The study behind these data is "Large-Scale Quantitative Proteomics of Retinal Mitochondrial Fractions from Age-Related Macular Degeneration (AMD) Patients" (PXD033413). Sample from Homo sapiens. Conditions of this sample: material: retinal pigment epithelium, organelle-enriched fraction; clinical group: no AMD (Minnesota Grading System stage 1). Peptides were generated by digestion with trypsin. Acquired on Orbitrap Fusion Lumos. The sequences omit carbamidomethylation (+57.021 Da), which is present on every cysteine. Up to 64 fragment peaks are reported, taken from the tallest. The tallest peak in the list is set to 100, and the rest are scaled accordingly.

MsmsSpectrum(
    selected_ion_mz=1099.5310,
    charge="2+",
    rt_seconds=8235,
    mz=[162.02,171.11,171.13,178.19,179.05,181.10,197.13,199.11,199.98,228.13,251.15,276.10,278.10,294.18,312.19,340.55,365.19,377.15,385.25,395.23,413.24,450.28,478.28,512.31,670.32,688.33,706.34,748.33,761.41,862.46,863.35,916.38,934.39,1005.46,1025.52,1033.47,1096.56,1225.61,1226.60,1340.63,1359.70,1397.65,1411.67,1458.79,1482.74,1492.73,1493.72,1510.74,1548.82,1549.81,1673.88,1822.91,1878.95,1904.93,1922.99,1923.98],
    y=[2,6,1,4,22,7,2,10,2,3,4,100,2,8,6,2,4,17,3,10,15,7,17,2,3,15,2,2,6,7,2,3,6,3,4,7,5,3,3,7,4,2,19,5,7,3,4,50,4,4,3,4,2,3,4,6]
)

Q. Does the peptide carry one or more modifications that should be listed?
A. No modification to report.

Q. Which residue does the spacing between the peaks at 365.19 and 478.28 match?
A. The spacing of 113.09 matches leucine or isoleucine (L/I), whose residue mass is 113.08.

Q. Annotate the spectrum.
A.
mz,ion
276.10,y2
1510.74,b14
179.05,y1
1411.67,b13
478.28,b5
377.15,y3
688.33,y6
413.24,PTLT internal
199.11,PT internal
294.18,PTL-H2O internal
1340.63,b12
450.28,a5
862.46,b8
181.10,PT-H2O internal
1482.74,a14
312.19,PTL internal
171.11,LG internal
761.41,b7
1096.56,b10
1025.52,b9
1493.72,b14-H2O+i
251.15,b2
365.19,b4
1492.73,b14-H2O
228.13,LGG internal
670.32,y6-H2O
748.33,PWTYAE internal
706.34,b13^2

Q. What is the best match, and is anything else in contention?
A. HLGGIPWTYAEDAVPTLTPC, 99%

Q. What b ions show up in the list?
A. b2, b4, b5, b7, b8, b9, b10, b12, b13 and b14.

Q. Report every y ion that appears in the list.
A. y1, y2, y3 and y6.

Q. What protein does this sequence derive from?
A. Cytochrome b-c1 complex subunit 1, mitochondrial (UQCRC1, P31930), residues 249 to 268.